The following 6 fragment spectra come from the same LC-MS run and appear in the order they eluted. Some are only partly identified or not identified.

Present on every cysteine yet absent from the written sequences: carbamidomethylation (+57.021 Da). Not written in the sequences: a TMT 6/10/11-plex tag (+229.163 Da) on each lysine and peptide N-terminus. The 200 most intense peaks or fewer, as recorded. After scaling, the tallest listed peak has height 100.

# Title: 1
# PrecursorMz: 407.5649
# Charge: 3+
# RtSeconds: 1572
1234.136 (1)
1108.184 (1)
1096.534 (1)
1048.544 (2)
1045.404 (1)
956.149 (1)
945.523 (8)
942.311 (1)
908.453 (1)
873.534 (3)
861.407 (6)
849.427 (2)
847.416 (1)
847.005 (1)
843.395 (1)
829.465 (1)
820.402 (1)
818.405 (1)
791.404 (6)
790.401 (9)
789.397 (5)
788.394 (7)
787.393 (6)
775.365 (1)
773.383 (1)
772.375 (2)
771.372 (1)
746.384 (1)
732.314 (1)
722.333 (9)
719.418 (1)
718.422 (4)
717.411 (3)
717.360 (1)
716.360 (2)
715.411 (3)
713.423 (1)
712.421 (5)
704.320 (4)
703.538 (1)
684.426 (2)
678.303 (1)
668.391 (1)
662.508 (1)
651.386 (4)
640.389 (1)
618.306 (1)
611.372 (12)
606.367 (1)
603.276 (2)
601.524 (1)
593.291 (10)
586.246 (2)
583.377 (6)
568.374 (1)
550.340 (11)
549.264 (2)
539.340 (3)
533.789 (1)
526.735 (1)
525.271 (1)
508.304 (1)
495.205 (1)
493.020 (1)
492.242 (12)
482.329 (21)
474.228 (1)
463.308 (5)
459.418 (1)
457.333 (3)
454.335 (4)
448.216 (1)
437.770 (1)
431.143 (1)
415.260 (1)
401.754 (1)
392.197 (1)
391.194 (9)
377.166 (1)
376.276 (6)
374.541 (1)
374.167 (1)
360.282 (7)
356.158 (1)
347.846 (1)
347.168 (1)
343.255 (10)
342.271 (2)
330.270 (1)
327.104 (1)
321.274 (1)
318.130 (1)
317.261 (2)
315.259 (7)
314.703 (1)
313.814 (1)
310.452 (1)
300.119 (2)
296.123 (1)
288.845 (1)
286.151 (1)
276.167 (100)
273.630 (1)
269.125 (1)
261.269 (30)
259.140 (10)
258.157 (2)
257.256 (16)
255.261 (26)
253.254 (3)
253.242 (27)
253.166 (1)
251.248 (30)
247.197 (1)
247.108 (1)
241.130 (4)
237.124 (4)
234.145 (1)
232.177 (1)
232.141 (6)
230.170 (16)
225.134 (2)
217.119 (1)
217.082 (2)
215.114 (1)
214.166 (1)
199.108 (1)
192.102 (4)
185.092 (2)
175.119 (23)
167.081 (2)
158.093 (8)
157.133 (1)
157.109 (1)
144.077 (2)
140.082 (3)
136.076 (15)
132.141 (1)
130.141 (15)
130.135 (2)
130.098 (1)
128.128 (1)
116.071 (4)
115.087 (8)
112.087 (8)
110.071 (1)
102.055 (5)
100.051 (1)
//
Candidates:
1. IRETTDTR	99%
PTMs: only the fixed ones
Matched intensity: 46%
Source protein: Tektin (MGAL_10B037938, A0A8B6HQ37)
Protein's organism: Mytilus galloprovincialis
Residues the ladder does not order: none
Assignments: 102.055 -> imm E | 112.087 -> imm R-NH3 | 128.128 -> tag reporter | 130.135 -> tag reporter | 130.141 -> tag reporter | 157.109 -> y1-H2O | 158.093 -> y1-NH3 | 175.119 -> y1 | 217.082 -> TD internal | 230.170 -> whole tag | 258.157 -> y2-H2O | 259.140 -> y2-NH3 | 276.167 -> y2 | 286.151 -> RE internal | 300.119 -> TTD-H2O internal | 314.703 -> b3++ | 315.259 -> a1 | 318.130 -> TTD internal | 343.255 -> b1 | 374.167 -> y3-NH3 | 391.194 -> y3 | 392.197 -> y3 M+1 | 474.228 -> y4-H2O | 482.329 -> b2-NH3 | 492.242 -> y4 | 593.291 -> y5 | 611.372 -> b3-NH3 | 704.320 -> y6-H2O | 712.421 -> b4-NH3 | 713.423 -> b4-NH3 M+1 | 722.333 -> y6 | 861.407 -> y7-NH3 | 945.523 -> b6

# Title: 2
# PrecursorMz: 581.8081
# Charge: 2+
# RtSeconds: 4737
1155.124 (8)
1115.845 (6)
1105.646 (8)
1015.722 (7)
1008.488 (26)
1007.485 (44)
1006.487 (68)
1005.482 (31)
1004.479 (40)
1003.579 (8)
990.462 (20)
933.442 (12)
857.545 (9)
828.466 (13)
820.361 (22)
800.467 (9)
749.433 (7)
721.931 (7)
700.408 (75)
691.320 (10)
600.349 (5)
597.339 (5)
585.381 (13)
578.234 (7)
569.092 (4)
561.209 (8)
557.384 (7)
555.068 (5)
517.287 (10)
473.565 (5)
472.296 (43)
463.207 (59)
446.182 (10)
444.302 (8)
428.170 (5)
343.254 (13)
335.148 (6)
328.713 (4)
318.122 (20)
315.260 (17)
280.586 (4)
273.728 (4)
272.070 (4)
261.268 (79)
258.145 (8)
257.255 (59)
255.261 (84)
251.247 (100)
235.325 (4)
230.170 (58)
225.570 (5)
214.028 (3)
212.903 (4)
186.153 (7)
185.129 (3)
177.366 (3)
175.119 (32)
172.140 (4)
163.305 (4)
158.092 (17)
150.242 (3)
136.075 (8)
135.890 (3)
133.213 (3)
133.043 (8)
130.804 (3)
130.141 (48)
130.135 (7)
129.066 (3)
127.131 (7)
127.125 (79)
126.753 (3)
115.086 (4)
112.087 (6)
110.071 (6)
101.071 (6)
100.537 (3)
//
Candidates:
1. IEIDQCR	95%
PTMs: only the fixed ones
Matched intensity: 44%
Source protein: Kinesin-like protein (MGAL_10B032452, A0A8B6EJE5)
Protein's organism: Mytilus galloprovincialis
Residues the ladder does not order: none
Assignments: 101.071 -> imm Q | 112.087 -> imm R-NH3 | 127.125 -> tag reporter | 127.131 -> tag reporter | 130.135 -> tag reporter | 130.141 -> tag reporter | 133.043 -> imm C(cam) | 158.092 -> y1-NH3 | 175.119 -> y1 | 230.170 -> whole tag | 315.260 -> a1 | 318.122 -> y2-NH3 | 335.148 -> y2 | 343.254 -> b1 | 444.302 -> a2 | 446.182 -> y3-NH3 | 463.207 -> y3 | 472.296 -> b2 | 557.384 -> a3 | 561.209 -> y4-NH3 | 578.234 -> y4 | 585.381 -> b3 | 691.320 -> y5 | 700.408 -> b4 | 800.467 -> a5 | 820.361 -> y6 | 828.466 -> b5

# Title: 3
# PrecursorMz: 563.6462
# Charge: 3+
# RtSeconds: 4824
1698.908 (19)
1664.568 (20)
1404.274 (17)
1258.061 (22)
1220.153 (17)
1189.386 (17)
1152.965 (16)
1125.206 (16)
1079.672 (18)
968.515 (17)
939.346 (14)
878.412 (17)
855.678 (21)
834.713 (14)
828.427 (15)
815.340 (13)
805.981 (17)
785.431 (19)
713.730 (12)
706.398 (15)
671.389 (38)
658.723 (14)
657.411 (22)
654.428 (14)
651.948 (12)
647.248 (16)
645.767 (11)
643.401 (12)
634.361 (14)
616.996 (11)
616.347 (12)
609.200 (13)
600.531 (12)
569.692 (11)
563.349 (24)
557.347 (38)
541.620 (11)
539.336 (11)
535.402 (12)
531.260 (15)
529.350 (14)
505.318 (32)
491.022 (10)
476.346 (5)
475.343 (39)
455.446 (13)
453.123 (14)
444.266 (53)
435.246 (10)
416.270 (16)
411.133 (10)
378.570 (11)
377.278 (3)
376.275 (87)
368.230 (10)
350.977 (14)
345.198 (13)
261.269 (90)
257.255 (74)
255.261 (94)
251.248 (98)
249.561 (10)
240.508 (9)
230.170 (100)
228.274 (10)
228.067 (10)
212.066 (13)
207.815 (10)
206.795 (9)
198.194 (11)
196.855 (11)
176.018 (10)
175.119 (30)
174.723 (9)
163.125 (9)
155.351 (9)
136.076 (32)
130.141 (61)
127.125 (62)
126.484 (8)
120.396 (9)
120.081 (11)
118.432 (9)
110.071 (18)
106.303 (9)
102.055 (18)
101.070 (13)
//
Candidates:
1. DVINNQAAEEK	98%
PTMs: only the fixed ones
Matched intensity: 33%
Source protein: Cilia- and flagella-associated protein 58 central coiled coil domain-containing protein (MGAL_10B051439, A0A8B6DNA9)
Protein's organism: Mytilus galloprovincialis
Residues the ladder does not order: Q6-A8
Assignments: 101.070 -> imm Q | 102.055 -> imm E | 127.125 -> tag reporter | 130.141 -> tag reporter | 230.170 -> whole tag | 345.198 -> b1 | 376.275 -> y1 | 377.278 -> y1 M+1 | 416.270 -> a2 | 444.266 -> b2 | 505.318 -> y2 | 529.350 -> a3 | 539.336 -> b3-H2O | 557.347 -> b3 | 616.347 -> y3-H2O | 634.361 -> y3 | 643.401 -> a4 | 671.389 -> b4 | 785.431 -> b5

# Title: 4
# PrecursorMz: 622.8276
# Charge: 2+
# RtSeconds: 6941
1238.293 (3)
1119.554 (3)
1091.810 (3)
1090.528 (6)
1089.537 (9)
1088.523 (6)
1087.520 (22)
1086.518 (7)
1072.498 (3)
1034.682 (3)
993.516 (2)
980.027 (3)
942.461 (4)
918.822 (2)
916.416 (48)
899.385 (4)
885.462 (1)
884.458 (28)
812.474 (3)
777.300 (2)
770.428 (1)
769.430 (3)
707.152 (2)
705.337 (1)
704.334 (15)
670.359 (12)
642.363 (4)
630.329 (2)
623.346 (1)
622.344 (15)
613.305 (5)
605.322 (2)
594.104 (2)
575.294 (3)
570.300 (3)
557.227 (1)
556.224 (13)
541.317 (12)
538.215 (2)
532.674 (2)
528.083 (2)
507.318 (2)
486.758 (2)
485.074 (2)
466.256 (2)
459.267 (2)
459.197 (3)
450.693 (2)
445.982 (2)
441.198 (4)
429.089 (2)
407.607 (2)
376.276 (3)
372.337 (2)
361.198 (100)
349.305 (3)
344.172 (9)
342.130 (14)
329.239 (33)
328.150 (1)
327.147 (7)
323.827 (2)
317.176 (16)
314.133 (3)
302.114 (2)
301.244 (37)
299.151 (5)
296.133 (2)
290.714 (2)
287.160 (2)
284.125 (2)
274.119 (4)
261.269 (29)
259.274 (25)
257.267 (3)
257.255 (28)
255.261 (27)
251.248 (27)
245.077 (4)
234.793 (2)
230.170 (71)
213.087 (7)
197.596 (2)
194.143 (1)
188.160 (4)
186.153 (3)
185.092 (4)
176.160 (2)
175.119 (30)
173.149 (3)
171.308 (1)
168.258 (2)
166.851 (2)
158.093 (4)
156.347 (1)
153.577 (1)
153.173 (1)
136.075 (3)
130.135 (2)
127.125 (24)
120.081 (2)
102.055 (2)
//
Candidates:
1. VPDEVDWR	80%
Assignments: 102.055 -> imm E | 127.125 -> tag reporter | 130.135 -> tag reporter | 158.093 -> y1-NH3 | 175.119 -> y1 | 185.092 -> PD-CO internal | 213.087 -> PD internal | 230.170 -> whole tag | 245.077 -> DE internal | 274.119 -> DW-CO internal | 301.244 -> a1 | 302.114 -> DW internal | 329.239 -> b1 | 342.130 -> PDE internal | 344.172 -> y2-NH3 | 361.198 -> y2 | 441.198 -> PDEV internal | 459.197 -> y3-NH3 | 541.317 -> b3 | 556.224 -> PDEVD internal | 557.227 -> PDEVD internal M+1 | 575.294 -> y4 | 642.363 -> a4 | 670.359 -> b4 | 704.334 -> y5 | 705.337 -> y5 M+1 | 769.430 -> b5 | 770.428 -> b5 M+1 | 884.458 -> b6 | 885.462 -> b6 M+1 | 899.385 -> y7-NH3 | 916.416 -> y7

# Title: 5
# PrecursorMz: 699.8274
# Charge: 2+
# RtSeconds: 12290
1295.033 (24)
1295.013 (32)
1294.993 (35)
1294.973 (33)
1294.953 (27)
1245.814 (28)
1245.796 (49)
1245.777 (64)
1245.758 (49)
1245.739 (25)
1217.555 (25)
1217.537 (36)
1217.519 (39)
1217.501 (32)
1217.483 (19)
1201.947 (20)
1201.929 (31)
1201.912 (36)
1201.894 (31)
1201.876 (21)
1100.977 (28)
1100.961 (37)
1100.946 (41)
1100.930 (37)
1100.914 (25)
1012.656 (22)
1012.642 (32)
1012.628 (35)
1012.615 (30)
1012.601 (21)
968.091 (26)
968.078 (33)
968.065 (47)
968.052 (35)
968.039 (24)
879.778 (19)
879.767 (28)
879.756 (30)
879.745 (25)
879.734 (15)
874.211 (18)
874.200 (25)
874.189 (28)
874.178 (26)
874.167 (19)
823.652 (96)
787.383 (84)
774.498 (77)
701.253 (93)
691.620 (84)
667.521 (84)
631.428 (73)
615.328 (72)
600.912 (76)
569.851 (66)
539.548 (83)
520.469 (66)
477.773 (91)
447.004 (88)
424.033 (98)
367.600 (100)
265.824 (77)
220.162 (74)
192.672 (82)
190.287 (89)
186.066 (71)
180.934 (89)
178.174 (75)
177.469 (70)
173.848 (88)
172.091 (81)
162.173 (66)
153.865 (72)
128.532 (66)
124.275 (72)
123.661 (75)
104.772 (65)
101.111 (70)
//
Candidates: no peptide assigned

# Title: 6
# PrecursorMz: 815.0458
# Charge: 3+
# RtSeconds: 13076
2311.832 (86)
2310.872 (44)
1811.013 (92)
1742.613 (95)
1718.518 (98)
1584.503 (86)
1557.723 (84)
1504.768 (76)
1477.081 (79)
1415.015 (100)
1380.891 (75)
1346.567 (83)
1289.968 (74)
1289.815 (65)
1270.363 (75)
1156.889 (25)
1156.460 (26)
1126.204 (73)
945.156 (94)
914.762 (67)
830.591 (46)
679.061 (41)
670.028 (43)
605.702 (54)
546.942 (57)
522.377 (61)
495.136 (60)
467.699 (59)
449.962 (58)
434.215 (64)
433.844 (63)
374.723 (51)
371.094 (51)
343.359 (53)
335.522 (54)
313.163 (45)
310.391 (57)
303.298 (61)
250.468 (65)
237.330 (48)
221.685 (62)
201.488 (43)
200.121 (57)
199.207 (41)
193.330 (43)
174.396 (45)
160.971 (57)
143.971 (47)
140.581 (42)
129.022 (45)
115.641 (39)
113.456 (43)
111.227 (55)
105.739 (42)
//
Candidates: not identified

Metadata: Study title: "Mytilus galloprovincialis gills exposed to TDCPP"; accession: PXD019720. This sample is of Mytilus galloprovincialis origin. Conditions of this sample: run type: fraction series; material: gills; mixed conditions: control, solvent control (acetone) and TDCPP 10 µg/L at 7 and 28 days; extract: high pH reversed-phase peptide fraction; fraction: fraction 2. Digestion was done with trypsin. These spectra were measured on LTQ Orbitrap Elite.